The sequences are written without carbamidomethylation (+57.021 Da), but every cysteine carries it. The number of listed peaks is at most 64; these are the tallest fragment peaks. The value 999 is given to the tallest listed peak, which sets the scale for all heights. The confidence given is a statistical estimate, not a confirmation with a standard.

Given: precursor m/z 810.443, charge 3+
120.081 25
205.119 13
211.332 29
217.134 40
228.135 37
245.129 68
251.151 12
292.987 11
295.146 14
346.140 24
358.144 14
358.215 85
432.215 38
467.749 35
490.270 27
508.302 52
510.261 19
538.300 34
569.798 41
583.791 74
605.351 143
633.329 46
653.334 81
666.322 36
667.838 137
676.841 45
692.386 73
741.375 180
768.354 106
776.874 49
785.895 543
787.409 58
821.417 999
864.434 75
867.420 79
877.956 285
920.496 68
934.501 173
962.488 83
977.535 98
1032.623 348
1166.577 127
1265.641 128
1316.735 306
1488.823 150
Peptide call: LHHSLGM(+15.99)AVGFVSFAALLPFLVS
Probability correct: 99%
Modified residues: oxidation on M7
Molecular formula: C116H177N27O28S
Calculated monoisotopic mass: 2428.2977 Da
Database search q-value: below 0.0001
From protein: Putative transmembrane protein (BN1205_038860, B9PXW3)
Observed mass: 2428.307 Da
Order not fixed by the main ion series: L1-H2, H3-A8, F14-A15, P19-L21, V22-S23
Interpreted peaks: 821.417 (b16(2+)), 785.895 (b15(2+)), 877.956 (b17(2+)), 741.375 (b14-H2O(2+)), 934.501 (b18(2+)), 667.838 (b13-H2O(2+)), 1265.641 (b12), 1166.577 (b11), 358.215 (int(LPF)), 962.488 (b9), 583.791 (b11(2+)), 245.129 (int(PF)), 633.329 (b12(2+)), 676.841 (b13(2+)), 217.134 (int(PF-CO)), 432.215 (b8(2+)), 228.135 (int(AVG)), 120.081 (immonium F), 510.261 (b10(2+)), 205.119 (y2), 251.151 (b2)

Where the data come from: The study covers Homo sapiens and Toxoplasma gondii RH. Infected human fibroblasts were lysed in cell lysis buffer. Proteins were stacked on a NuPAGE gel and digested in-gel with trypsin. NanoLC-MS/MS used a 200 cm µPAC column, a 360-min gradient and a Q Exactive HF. Conditions of this sample: strain: RH AP2XII-1 mAID / AP2XI-2 mAID; material: infected human foreskin fibroblast cells; genotype: AP2XII-1 and AP2XI-2 conditional double knockdown (auxin-inducible degron); treatment: indole-3-acetic acid (AP2 depletion); time: 48 h; medium: DMEM with 10% fetal bovine serum. Proteolysis: trypsin. Spectra were acquired on Q Exactive HF.